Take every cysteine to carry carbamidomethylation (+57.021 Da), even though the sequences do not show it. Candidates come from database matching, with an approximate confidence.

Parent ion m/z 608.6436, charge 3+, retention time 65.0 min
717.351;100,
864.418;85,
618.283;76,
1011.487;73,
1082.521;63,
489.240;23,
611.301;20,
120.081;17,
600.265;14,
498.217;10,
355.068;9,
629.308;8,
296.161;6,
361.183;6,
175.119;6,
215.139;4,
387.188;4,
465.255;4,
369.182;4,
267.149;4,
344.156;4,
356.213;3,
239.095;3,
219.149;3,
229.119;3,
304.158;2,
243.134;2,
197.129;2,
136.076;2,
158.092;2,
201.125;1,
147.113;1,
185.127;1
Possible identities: {"ELASDLLAFFVEQGER": "99%"}
PTMs: none
Calculated mass: 1822.9101 Da
Mass error: -0.6 ppm
Matched intensity: 91%
Bond coverage: 11 of 15
Source protein: Clathrin heavy chain (PPAR00522_LOCUS12783, A0A7S0V4E8)
Annotated peaks: 175.12 y1 | 304.16 y2 | 361.18 y3 | 489.24 y4 | 618.28 y5 | 717.35 y6 | 864.42 y7 | 1011.49 y8 | 1082.52 y9 | 243.13 b2 | 629.31 b6 | 158.09 y1-NH3 | 344.16 y3-NH3 | 296.16 b3-H2O | 498.22 b5-H2O | 611.30 b6-H2O | 215.14 a2 | 185.13 internal LA | 201.13 internal DL-CO | 229.12 internal DL | 387.19 internal LASD | 120.08 Imm-F

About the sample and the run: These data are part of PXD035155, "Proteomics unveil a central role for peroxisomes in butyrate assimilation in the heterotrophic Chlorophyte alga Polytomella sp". organism=Polytomella sp. SAG 198.80. Recorded for this sample: strain: SAG 198.80; material: cells; medium: HBP medium with butyrate (1 gC/L); time: exponential growth phase. The proteins underwent trypsin digestion. Source instrument: Q Exactive HF.